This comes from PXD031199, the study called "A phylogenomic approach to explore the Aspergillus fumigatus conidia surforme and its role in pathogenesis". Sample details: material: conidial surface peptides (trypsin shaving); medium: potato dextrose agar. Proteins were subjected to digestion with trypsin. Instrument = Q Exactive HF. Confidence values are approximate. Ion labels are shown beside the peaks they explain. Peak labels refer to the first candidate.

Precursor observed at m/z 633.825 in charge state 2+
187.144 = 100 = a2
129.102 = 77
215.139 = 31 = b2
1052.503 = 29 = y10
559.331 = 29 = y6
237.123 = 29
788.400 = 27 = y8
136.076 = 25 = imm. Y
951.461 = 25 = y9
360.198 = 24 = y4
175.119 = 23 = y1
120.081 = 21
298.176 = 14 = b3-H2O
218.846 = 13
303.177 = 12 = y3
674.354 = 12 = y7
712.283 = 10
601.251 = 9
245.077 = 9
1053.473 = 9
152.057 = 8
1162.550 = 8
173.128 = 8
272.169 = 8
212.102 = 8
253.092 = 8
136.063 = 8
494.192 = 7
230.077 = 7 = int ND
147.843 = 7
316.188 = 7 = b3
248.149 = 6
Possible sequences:
1) TLTYNDAKGGAR [near certain]
Explained intensity: 59% | Protein: Crh-like protein (CNMCM8927_003439, A0AAN6BKZ8) | Location: 183-194